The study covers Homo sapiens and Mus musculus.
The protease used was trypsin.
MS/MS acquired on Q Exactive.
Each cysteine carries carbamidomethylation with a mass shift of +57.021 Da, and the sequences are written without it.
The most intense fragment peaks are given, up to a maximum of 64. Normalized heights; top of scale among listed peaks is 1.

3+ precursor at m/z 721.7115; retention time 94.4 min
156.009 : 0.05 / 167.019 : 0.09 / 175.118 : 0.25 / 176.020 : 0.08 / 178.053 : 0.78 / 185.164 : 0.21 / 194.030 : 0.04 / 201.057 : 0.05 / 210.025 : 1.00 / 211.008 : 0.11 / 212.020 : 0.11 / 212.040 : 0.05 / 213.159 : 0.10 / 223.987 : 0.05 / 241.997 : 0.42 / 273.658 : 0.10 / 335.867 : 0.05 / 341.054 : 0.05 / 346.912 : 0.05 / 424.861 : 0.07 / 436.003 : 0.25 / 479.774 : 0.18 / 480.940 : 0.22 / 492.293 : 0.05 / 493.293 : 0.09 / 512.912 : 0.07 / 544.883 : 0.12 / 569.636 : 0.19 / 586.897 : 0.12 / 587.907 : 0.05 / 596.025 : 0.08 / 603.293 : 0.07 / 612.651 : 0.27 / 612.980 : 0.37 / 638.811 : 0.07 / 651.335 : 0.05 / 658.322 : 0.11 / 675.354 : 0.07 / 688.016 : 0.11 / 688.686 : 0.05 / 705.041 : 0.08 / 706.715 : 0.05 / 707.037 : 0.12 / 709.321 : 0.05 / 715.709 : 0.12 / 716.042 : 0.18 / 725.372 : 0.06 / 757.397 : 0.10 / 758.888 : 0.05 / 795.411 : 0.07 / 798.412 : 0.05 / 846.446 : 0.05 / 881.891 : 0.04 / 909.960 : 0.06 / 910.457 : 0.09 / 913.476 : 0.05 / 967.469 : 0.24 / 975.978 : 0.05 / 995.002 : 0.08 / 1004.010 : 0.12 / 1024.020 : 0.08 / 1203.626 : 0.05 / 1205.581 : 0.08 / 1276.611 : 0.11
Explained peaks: {"175.118": "y1", "185.164": "a2", "213.159": "b2", "273.658": "y4++", "479.774": "y8++", "603.293": "b10++", "612.651": "y15+++", "612.980": "y15+++ 13C", "638.811": "b11++", "658.322": "y5-NH3", "675.354": "y5", "688.686": "y17+++", "715.709": "parent-H2O+++", "716.042": "parent-H2O+++ 13C", "725.372": "y12++", "757.397": "y6-NH3", "909.960": "y15-NH3++", "910.457": "y15-NH3++ 13C", "913.476": "b8", "967.469": "y16-NH3++", "975.978": "y16++", "995.002": "b17++", "1024.020": "y17-NH3++", "1205.581": "b10", "1276.611": "b11"}
Interpretation: VLN[Deamidated]ETRAQYEALVETNRR
Match confidence: moderate, 80%
Neutral mass: 2162.113 Da